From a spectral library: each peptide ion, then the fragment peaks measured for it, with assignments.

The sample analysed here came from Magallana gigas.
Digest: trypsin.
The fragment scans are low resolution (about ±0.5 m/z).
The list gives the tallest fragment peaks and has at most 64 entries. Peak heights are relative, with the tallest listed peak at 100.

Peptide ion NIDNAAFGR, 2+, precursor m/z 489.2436
(183.17 3); (200.18 23) a2; (201.16 2); (228.22 17) b2; (232.24 5) y2; (237.22 2);
(244.24 4); (265.18 4); (276.27 3); (327.99 5); (343.31 3) b3; (373.40 2);
(376.11 2); (379.37 9) y3; (383.31 3); (388.52 3); (400.52 3); (414.37 3);
(415.71 4); (422.37 4); (431.68 5); (432.40 4); (450.36 13) y4; (451.47 2) y4 13C;
(454.18 3); (457.32 3) b4; (466.64 3); (467.53 5); (470.42 2); (471.54 8);
(472.31 4); (476.68 3); (477.43 2); (478.35 2); (480.19 37) p-H2O^2+; (480.89 23);
(482.37 3); (511.27 3) b5-NH3; (521.43 10) y5; (522.30 2) y5 13C; (528.27 8) b5; (529.41 2) b5 13C;
(547.40 4); (548.44 4); (564.27 2); (572.37 2); (582.29 4) b6-NH3; (584.44 4);
(599.34 4) b6; (620.40 2); (635.41 9) y6; (662.46 3); (703.46 6); (713.52 13);
(714.46 5); (729.38 3) b7-NH3; (732.47 3) y7-H2O; (733.44 5) y7-NH3; (734.45 4); (746.43 3) b7;
(750.44 100) y7; (751.41 17) y7 13C; (765.38 3); (873.50 7)
Confidence: very high

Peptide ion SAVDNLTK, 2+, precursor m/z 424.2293
(131.04 9) a2; (147.07 2) y1; (159.04 19) b2; (185.05 2); (213.13 6); (248.20 3) y2;
(258.17 7) b3; (331.27 4); (339.11 2); (345.28 16) y6^2+; (355.31 2); (371.87 2);
(373.20 4) b4; (380.50 3); (387.43 4); (398.11 10); (401.24 4); (402.07 4);
(402.98 3); (405.60 3); (406.37 8); (407.30 2); (409.47 2); (411.86 3);
(412.64 2); (414.98 30) p-H2O^2+; (415.70 10); (416.34 4); (417.52 12); (446.20 2);
(458.22 2) y4-NH3; (470.03 7); (473.20 8); (473.87 6); (475.32 3) y4; (476.38 2);
(492.50 2); (497.42 2); (507.47 2); (510.39 5); (513.52 3); (515.28 2);
(516.40 10); (528.53 4); (529.29 2); (530.23 3); (547.44 2); (548.55 3);
(551.19 2); (561.90 3); (571.28 2); (583.22 2); (590.28 30) y5; (591.24 6) y5 13C;
(600.16 2); (605.28 2); (620.34 2); (633.34 3); (634.29 5); (645.32 2);
(684.27 2) b7-NH3; (689.38 100) y6; (690.32 19) y6 13C; (701.31 2) b7
Confidence: very high